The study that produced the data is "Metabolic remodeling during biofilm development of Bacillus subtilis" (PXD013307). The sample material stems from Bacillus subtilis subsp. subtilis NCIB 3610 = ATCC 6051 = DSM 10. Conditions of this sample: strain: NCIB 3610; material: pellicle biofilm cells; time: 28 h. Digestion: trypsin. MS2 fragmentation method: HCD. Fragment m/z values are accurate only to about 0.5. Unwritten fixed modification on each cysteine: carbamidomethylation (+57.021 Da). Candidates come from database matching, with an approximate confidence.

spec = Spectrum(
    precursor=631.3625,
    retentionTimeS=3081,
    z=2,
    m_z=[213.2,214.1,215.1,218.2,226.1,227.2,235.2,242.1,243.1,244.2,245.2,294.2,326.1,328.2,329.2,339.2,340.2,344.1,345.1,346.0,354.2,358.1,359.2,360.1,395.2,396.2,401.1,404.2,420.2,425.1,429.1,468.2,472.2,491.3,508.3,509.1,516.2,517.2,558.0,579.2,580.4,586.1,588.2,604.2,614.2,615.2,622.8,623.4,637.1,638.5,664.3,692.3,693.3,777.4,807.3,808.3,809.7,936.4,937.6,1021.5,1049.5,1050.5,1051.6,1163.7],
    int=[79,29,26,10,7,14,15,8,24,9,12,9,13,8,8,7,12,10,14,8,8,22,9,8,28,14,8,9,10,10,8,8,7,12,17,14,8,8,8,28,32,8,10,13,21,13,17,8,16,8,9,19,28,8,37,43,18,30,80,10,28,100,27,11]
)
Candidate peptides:
#1 VLLEDLALGYR | 99%
PTMs: none
Chemical formula: C58H96N14O17
Theoretical neutral mass: 1260.7078 Da
Error: +2.1 ppm
Intensity explained: 25%
Backbone bonds with an ion: 7 of 10
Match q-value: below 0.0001
Protein match: Plipastatin synthase subunit D (ppsD, P94459)
Location: 3269-3279
Taxon: Bacillus subtilis
Precursor neutral mass: 1260.710 Da
Order not shown by the fragments: V1-L2, G9-R11
Peak identities: 213.2 = b2; 807.3 = y7; 936.4 = y8; 1049.5 = y9; 579.2 = y5; 395.2 = y3; 692.3 = y6; 508.3 = y4; 326.1 = b3; 404.2 = y7++; 516.2 = y9-H2O++